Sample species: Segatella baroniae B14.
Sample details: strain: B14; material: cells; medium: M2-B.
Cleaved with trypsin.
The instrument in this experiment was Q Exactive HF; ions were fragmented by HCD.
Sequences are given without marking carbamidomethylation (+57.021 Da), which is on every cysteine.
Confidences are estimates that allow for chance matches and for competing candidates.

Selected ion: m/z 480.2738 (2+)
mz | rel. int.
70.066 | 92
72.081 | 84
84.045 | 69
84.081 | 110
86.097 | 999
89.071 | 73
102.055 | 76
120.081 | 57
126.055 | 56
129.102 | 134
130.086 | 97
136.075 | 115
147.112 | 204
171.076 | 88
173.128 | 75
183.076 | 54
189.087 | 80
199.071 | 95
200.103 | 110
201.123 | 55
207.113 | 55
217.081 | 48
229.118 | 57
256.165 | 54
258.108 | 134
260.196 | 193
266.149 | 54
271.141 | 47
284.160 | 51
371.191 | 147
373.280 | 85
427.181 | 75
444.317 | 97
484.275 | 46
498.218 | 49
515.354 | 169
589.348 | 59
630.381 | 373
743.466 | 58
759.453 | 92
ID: ESIDAALLK
Probability correct: 0.99
Mods: none | Elemental formula: C42H74N10O15 | Calculated mass: 958.5335 Da | Precursor mass error: -0.5 ppm | Matched intensity: 76% | Bonds covered: 7 of 8 | Species: Segatella baroniae | Order taken from the database: E1-S2
Interpreted peaks: 147.11 y1, 260.20 y2, 373.28 y3, 444.32 y4, 515.35 y5, 630.38 y6, 743.47 y7, 217.08 b2, 129.10 y1-H2O, 130.09 y1-NH3, 199.07 b2-H2O, 427.18 b4-H2O, 498.22 b5-H2O, 102.06 a1, 189.09 a2, 173.13 internal SI-CO, 201.12 internal SI, 229.12 internal ID, 256.17 internal AAL, 258.11 internal DAA, 371.19 internal IDAA, 84.05 immonium E-H2O, 84.08 immonium K-NH3, 86.10 immonium L/I